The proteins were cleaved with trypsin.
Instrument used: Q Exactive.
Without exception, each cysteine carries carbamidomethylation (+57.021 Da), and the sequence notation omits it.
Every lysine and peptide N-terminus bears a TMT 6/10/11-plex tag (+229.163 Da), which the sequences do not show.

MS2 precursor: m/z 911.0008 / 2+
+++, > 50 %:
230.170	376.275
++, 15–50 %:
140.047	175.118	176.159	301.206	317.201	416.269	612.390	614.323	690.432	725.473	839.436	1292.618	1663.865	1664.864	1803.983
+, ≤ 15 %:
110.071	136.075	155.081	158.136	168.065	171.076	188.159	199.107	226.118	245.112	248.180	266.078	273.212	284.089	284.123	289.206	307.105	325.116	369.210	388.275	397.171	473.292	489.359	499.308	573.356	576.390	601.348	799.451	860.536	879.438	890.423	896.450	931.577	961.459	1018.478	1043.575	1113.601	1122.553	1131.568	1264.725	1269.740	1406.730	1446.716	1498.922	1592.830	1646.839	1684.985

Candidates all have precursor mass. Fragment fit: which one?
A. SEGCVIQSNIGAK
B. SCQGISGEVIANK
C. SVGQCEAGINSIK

Answer: C

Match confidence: very high
Peak assignments: 230.170 (tag ion), 289.206 (a1+), 317.201 (b1+), 376.275 (y1+), 388.275 (a2+), 416.269 (b2+), 473.292 (b3+), 489.359 (y2+), 573.356 (a4+), 576.390 (y3+), 601.348 (b4+), 690.432 (y4+), 860.536 (y6+), 890.423 (b6+), 931.577 (y7+), 961.459 (b7+), 1018.478 (b8+), 1131.568 (b9+)